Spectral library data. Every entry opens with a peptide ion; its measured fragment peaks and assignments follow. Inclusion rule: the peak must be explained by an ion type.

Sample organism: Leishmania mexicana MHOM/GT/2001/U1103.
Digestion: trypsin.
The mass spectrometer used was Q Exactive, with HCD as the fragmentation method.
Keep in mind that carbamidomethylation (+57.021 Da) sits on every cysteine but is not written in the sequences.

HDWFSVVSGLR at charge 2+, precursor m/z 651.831
(187.108 9) internal-SV; (217.097 2) internal-FS-H2O; (225.098 7) a2+;
(235.082 12) b2-H2O+; (235.107 20) internal-FS; (253.093 100) b2+;
(258.145 2) internal-SGL; (268.165 1) internal-SVV-H2O; (271.176 4) y2-NH3+;
(274.119 8) internal-DW-CO; (286.176 1) internal-SVV; (288.202 2) y2+;
(302.113 10) internal-DW; (306.160 5) internal-WF-CO; (328.199 6) y3-NH3+;
(334.155 5) internal-WF; (345.223 4) y3+; (411.179 2) a3+;
(415.232 11) y4-NH3+; (421.158 14) b3-H2O+; (432.258 9) y4+;
(439.172 14) b3+; (449.182 5) internal-DWF; (514.295 5) y5-NH3+;
(531.324 11) y5+; (536.214 1) internal-DWFS; (586.239 1) b4+;
(630.395 10) y6+; (655.263 2) b5-H2O+; (717.425 41) y7+;
(744.351 1) a6+; (754.332 3) b6-H2O+; (772.345 1) b6+;
(846.480 4) y8-H2O+; (864.493 50) y8+; (1033.548 6) y9-NH3+;
(1050.573 78) y9+; (1147.591 7) y10-H2O+; (1148.575 4) y10-NH3+;
(1165.600 54) y10+
Certainty: 0.99

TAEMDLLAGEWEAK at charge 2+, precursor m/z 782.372
(185.129 29) internal-LA; (187.071 8) internal-GE; (200.139 12) y2-H2O+;
(201.087 27) internal-AE; (201.123 35) y2-NH3+; (218.150 36) y2+;
(219.080 7) internal-MD-CO; (229.120 25) internal-DL; (242.150 6) internal-LAG;
(247.074 9) internal-MD; (258.108 30) internal-AGE; (302.134 78) b3+;
(316.129 29) internal-EW; (329.182 27) y3-H2O+; (342.200 9) internal-DLL;
(347.193 23) y3+; (358.107 29) internal-EMD-H2O; (360.159 14) internal-MDL;
(373.152 12) internal-GEW; (376.119 13) internal-EMD; (533.273 45) y4+;
(548.206 10) b5+; (662.312 9) y5+; (719.338 100) y6+;
(790.370 97) y7+; (903.463 70) y8+; (1016.538 28) y9+;
(1131.574 32) y10+
Certainty: 0.99

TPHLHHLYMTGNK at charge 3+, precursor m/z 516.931
(181.097 9) b2-H2O+; (199.107 12) b2+; (244.130 34) y2-NH3+;
(261.156 42) y2+; (273.120 11) internal-TGN; (318.179 32) y3+;
(336.166 16) b3+; (353.181 91) b6-H2O++; (362.189 8) b6++;
(388.209 74) internal-HLH; (414.213 10) internal-HLY; (418.732 10) b7++;
(419.225 100) y4+; (482.242 8) y8++; (485.264 15) internal-PHLH;
(501.295 8) internal-LHHL; (525.267 42) internal-HLHH; (550.263 61) y5+;
(568.300 41) b5-H2O+; (586.310 15) b5+; (705.357 14) b6-H2O+;
(713.327 71) y6+; (723.369 16) b6+; (826.412 50) y7+;
(945.464 10) y8-H2O+; (963.471 30) y8+; (1100.524 10) y9+
Certainty: 0.99

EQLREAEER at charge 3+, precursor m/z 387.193
(183.077 2) internal-EA-H2O; (201.087 5) internal-EA; (240.098 31) b2-H2O+;
(241.081 4) b2-NH3+; (270.194 3) internal-LR; (286.151 33) y2-H2O+;
(287.134 14) y2-NH3+; (304.161 100) y2+; (353.180 3) b3-H2O+;
(357.190 3) internal-REA; (395.196 35) y6++; (415.192 22) y3-H2O+;
(433.205 38) y3+; (442.732 5) y7-H2O++; (451.738 38) y7++;
(486.232 12) y4-H2O+; (504.236 26) y4+; (507.256 12) y8-NH3++;
(509.282 33) b4-H2O+; (515.766 4) y8++; (615.272 33) y5-H2O+;
(633.286 41) y5+; (638.324 14) b5-H2O+; (710.351 12) b6-NH3+;
(772.359 6) y6-NH3+
Certainty: 0.90

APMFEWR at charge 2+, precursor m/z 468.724
(201.105 34) internal-PM-CO; (229.100 14) internal-PM; (249.121 1) internal-FE-CO;
(251.121 11) internal-MF-CO; (277.118 6) internal-FE; (279.116 5) internal-MF;
(282.127 1) b3-H2O+; (344.171 24) y2-NH3+; (361.198 71) y2+;
(376.168 2) y5-NH3++; (408.158 7) internal-MFE; (472.229 3) y3-H2O+;
(490.240 15) y3+; (505.211 2) internal-PMFE; (620.285 4) y4-NH3+;
(637.308 85) y4+; (751.328 5) y5-NH3+; (768.349 100) y5+;
(848.383 1) y6-NH3+; (865.401 13) y6+
Certainty: 0.99

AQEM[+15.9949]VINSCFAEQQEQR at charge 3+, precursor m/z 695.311
(183.076 19) b2-NH3+; (184.072 3) internal-NS-H2O; (191.118 6) internal-FA-CO;
(200.103 26) b2+; (201.086 5) internal-AE; (202.082 13) internal-NS;
(219.113 13) internal-FA; (228.135 6) internal-IN; (240.097 21) internal-QE-H2O;
(247.110 5) internal-M[+15.9949]V; (248.070 6) internal-SC; (257.124 5) internal-QQ;
(258.108 17) internal-QE; (259.075 13) internal-EM[+15.9949]-H2O; (277.085 24) internal-EM[+15.9949];
(280.110 9) internal-CF-CO; (286.150 12) y2-NH3+; (303.177 50) y2+;
(308.106 5) internal-CF; (315.166 6) internal-INS; (329.146 20) b3+;
(358.142 19) internal-EM[+15.9949]V-H2O; (362.113 5) internal-NSC; (376.153 20) internal-EM[+15.9949]V;
(379.144 3) internal-CFA; (405.143 4) internal-QEM[+15.9949]; (414.210 5) y3-H2O+;
(432.217 27) y3+; (476.179 27) b4+; (489.234 6) internal-EM[+15.9949]VI;
(504.211 3) internal-QEM[+15.9949]V; (511.251 5) b5-CH4SO+; (542.268 6) y4-H2O+;
(543.256 12) y4-NH3+; (547.254 15) a5+; (557.233 4) b5-H2O+;
(558.218 3) b5-NH3+; (560.280 45) y4+; (575.248 61) b5+;
(670.326 14) b6-H2O+; (671.310 27) b6-NH3+; (688.336 83) b6+;
(799.368 17) y6-H2O+; (800.361 15) y6-NH3+; (802.385 9) b7+;
(817.380 78) y6+; (870.395 4) y7-H2O+; (871.390 21) b8-H2O+;
(872.382 5) b8-NH3+; (888.414 100) y7+; (985.444 4) b9-CH4SO+;
(1018.476 6) y8-NH3+; (1035.486 62) y8+; (1195.525 9) y9+;
(1396.603 5) b12+
Certainty: 0.99